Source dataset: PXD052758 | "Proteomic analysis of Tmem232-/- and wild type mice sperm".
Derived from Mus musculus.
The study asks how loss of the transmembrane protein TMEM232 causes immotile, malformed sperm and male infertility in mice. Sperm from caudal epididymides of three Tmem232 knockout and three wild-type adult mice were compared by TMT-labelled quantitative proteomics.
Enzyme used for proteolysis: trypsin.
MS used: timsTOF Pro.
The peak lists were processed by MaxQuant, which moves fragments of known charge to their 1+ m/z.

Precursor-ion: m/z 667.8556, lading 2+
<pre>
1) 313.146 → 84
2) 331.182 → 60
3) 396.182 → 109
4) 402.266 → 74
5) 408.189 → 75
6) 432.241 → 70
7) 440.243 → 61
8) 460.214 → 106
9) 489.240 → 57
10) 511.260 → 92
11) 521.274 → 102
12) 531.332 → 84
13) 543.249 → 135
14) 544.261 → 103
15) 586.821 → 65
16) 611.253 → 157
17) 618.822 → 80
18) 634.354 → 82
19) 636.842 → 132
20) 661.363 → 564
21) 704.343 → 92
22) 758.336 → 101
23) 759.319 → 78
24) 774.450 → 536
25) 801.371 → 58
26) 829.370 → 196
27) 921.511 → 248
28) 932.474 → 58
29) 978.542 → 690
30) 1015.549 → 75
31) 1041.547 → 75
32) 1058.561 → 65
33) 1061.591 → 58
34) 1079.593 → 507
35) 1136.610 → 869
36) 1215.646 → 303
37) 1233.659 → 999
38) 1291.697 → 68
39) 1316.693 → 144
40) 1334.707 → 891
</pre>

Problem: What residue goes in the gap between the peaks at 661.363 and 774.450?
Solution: The step is 113.087; leucine or isoleucine (L/I) has residue mass 113.084 and matches it.

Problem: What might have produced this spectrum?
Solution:
1) TPGTGFLMELLR (99%)

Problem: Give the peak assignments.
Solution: y11 (1233.659), precursor (1334.707), y10 (1136.610), y8 (978.542), y5 (661.363), y6 (774.450), y9 (1079.593), y11-H2O (1215.646), y7 (921.511), b6-H2O (543.249), b5-H2O (396.182), int(PGTGF) (460.214), y9-H2O (1061.591)

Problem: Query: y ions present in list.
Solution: y5, y6, y7, y8, y9, y10 and y11.